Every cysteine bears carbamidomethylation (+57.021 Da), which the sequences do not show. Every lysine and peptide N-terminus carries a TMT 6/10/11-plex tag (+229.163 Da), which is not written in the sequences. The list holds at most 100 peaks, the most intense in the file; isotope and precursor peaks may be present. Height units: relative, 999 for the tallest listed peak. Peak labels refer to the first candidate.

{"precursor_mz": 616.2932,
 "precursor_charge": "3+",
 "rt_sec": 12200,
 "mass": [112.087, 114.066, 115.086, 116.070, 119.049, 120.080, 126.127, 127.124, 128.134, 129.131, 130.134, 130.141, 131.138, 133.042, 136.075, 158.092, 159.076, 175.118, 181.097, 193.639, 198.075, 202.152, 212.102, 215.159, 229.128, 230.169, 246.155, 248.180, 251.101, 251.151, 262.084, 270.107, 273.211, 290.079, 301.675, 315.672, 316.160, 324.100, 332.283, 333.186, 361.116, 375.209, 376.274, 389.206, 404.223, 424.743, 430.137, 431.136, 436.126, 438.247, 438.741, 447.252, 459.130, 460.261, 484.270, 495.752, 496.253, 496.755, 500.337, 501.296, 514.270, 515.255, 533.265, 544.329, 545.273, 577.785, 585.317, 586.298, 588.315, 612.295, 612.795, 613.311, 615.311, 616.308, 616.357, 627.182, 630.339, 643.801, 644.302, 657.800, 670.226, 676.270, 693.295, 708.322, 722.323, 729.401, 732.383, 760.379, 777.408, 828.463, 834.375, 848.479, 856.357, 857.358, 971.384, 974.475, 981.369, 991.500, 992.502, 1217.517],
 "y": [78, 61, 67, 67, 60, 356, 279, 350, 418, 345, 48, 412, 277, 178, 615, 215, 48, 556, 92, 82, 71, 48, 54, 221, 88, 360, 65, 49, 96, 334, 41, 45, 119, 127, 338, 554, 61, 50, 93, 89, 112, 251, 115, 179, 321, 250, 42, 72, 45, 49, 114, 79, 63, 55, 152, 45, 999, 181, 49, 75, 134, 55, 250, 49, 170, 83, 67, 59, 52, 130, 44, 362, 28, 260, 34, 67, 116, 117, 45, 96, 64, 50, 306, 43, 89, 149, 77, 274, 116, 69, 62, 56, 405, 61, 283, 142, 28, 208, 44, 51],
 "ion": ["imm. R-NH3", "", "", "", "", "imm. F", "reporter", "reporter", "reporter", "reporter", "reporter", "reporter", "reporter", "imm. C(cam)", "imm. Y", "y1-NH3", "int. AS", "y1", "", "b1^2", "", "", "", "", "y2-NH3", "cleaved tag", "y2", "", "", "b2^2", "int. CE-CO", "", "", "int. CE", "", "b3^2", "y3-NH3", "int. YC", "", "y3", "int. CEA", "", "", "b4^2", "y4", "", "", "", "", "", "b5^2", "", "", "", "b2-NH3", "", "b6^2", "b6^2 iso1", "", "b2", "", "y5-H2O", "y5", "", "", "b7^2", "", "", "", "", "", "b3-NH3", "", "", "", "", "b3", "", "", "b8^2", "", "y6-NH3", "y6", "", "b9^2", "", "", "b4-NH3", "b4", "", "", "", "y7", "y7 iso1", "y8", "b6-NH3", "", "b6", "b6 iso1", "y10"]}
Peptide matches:
  RDEFVDYCEASAR (prob. 99%)
PTMs: only the fixed ones
Formula: C75[13C]4H120N21[15N]O27S
Precursor mass error: +3.2 ppm
Matched intensity: 72%
Cleavages seen: 12 of 12
Protein match: Uncharacterized protein (CHLRE_12g498200v5, A8JGK2)
Organism: Chlamydomonas reinhardtii
Order not fixed by the main ion series: none
Probably mixed in: EGEAIVYQNTPGGQR (3+, m/z 616.65): y5 514.270, b3 545.273, b4 616.308, b6 828.463

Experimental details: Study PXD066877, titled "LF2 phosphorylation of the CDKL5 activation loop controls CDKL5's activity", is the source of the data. Material from Chlamydomonas reinhardtii was analysed. The study asks how the kinase CDKL5 (LF5) is activated by LF2 and how its loss changes cilia in Chlamydomonas. Purified flagella from wild type and lf5 mutant cells, along with CDKL5 mutant and rescued strains, were compared by TMT-labelled proteomics and phosphoproteomics. Each run holds a TMT mix of several strains. Sample conditions: method: TMT 6-plex, Q Exactive Plus. Digestion protease: trypsin. The method of fragmentation was HCD.